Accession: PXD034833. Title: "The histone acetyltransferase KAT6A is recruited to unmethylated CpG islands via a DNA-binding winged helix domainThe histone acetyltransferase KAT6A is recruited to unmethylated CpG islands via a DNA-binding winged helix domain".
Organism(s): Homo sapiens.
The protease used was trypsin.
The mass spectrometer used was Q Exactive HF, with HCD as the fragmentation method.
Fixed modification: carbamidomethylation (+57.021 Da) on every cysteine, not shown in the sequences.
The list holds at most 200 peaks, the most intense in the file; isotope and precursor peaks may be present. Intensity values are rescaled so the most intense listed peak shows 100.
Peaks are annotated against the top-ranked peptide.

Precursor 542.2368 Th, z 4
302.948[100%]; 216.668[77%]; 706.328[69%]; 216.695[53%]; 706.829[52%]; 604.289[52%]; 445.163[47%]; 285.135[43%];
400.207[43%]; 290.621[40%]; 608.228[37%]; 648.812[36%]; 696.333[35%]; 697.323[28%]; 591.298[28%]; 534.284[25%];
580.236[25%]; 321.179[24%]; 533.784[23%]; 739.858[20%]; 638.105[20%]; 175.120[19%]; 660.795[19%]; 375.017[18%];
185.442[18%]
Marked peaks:
- 285.14: b2
- 321.18: y3
- 445.16: b3
- 533.78: y9²⁺
- 534.28: y9²⁺ isotope
- 580.24: a4
- 591.30: y10²⁺
- 608.23: b4
- 648.81: y11²⁺
- 697.32: y12-H2O²⁺
- 706.33: y12²⁺
- 706.83: y12²⁺ isotope
Candidate sequences:
1. FHCYFDDDCETKKVSSK [near certain, 99%]
Modified residues: only the fixed ones
Calculated monoisotopic mass: 2164.9194 Da
Precursor error: -0.6 ppm
Matched intensity: 46%
Protein: DBF4-type zinc finger-containing protein 2 (ZDBF2, Q9HCK1)
Residues: 1855-1871